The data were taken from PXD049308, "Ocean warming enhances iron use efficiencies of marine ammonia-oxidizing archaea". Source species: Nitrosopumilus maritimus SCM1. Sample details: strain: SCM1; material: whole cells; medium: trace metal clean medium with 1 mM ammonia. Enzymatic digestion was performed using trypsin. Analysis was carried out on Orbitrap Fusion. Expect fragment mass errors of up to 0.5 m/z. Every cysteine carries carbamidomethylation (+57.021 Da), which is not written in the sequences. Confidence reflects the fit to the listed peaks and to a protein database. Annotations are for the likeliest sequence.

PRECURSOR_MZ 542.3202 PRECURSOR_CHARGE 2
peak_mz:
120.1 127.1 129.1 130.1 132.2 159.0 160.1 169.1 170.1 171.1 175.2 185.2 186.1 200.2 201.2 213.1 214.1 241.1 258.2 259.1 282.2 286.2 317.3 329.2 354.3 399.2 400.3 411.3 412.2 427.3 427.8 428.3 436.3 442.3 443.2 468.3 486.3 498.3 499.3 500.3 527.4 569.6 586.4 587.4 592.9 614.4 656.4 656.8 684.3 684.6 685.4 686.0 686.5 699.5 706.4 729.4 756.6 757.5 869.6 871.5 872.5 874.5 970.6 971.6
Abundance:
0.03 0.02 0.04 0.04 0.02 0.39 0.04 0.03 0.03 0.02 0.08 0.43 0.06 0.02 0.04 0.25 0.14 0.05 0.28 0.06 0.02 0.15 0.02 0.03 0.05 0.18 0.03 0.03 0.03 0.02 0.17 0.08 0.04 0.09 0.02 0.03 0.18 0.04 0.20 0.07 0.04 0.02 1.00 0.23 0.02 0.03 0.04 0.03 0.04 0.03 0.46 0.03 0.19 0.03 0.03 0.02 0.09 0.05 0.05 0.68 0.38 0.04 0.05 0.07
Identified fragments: 175.2 y1+, 442.3 y4+, 499.3 y5+, 586.4 y6+, 685.4 y7+, 871.5 y8+, 436.3 y8++, 970.6 y9+, 213.1 b2+, 399.2 b3+, 498.3 b4+, 185.2 a2+, 614.4 a6+, 159.0 W immonium, 400.3 b3+ iso1, 443.2 y4+ iso1, 500.3 y5+ iso1, 587.4 y6+ iso1, 872.5 y8+ iso1
Possible peptides:
1) IVWVSGPAVR (99%)
Mods: none | Elemental formula: C51H82N14O12 | Theoretical neutral mass: 1082.6237 Da | Precursor error: +2.0 ppm | Share of listed intensity explained: 65% | Bonds covered: 7 of 9 | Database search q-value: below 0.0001 | Source protein: A-type ATP synthase subunit A (atpA, A9A2R0) | Residues: 7-16 | Protein's organism: Nitrosopumilus maritimus | Precursor neutral mass: 1082.626 Da | Order not fixed by the main ion series: P7-V9